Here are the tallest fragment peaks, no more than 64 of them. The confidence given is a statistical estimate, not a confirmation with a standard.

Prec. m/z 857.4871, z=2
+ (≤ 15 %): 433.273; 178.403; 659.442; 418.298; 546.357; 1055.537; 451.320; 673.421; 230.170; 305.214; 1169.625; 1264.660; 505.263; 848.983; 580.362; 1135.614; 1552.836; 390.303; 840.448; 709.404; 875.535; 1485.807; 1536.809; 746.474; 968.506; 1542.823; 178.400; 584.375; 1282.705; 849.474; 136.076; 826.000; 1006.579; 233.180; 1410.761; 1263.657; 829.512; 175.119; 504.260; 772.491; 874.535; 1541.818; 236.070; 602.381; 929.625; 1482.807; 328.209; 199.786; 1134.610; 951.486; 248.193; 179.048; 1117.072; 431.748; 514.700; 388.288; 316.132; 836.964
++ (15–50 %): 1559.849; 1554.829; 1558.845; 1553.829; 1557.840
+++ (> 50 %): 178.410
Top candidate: [+304.2071]-QLLSQMEEK[+304.2071]
Confidence in the match: 99%
Also possible: none found
Modified residues: a TMTpro tag on the N-terminus and a TMTpro tag on K9
Chemical formula: C62[13C]14H130N14[15N]4O23S
Calculated mass: 1712.9628 Da
Intensity explained: 21%
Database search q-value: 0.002
From protein: Golgin subfamily A member 4 (GOLGA4, Q13439)
Species: Homo sapiens
Observed mass: 1712.960 Da
Stretches of unproven order: none
Fragment annotation: y_1 451.320, y_2 580.362, y_3 709.404, y_4 840.448, y_5 968.506, y_6 1055.537, b_1 433.273, b_2 546.357, b_3 659.442, b_4 746.474, b_5 874.535, b_7 1134.610, b_8 1263.657, y_5-NH3 951.486, precursor-NH3++ 848.983, intact tag 305.214

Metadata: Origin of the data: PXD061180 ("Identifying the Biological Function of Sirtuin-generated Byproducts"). Source species: Homo sapiens. The sample: strain: HCT116; material: cell lysate; extract: soluble fraction after 48-58 °C heat gradient; multiplexed treatments: water control, O-acetyl-ADP-ribose, ADP-ribose, nicotinamide, NAD, AMP (1 mM each). The digesting enzyme was trypsin. Spectra were acquired by HCD fragmentation; the instrument was Orbitrap Fusion Lumos.